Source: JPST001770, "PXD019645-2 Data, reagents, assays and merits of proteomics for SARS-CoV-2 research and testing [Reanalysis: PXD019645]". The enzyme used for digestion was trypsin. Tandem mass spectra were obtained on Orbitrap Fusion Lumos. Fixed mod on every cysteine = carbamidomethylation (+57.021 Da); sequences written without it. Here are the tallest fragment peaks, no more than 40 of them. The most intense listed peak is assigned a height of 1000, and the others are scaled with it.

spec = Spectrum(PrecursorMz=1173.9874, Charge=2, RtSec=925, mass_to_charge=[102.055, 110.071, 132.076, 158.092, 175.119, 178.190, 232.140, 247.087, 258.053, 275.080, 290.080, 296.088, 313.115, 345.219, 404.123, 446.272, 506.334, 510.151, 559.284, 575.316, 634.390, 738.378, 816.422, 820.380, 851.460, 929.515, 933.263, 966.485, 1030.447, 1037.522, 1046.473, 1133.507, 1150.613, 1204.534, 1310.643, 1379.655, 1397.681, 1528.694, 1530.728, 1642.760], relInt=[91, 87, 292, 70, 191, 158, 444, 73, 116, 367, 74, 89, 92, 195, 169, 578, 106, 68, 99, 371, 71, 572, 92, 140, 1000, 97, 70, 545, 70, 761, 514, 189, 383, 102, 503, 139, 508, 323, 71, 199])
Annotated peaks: 102.055 is immonium E; 158.092 is y1-NH3; 175.119 is y1; 232.140 is y2; 247.087 is a2; 258.053 is b2-NH3; 275.080 is b2; 290.080 is internal CE; 345.219 is y3; 404.123 is b3; 446.272 is y4; 575.316 is y5; 738.378 is y6; 851.460 is y7; 933.263 is b8-NH3; 966.485 is y8; 1037.522 is y9; 1150.613 is y10; 1310.643 is y11; 1379.655 is y12-H2O; 1397.681 is y12; 1528.694 is y13; 1642.760 is y14
Proposed sequence: NCEGEDNMSCLADLYETLGR
Certainty: 99%
Modifications: only the fixed ones
Molecular formula: C93H147N27O38S3
Precursor mass error: +1.7 ppm
Intensity explained: 77%
Bond coverage: 16 of 19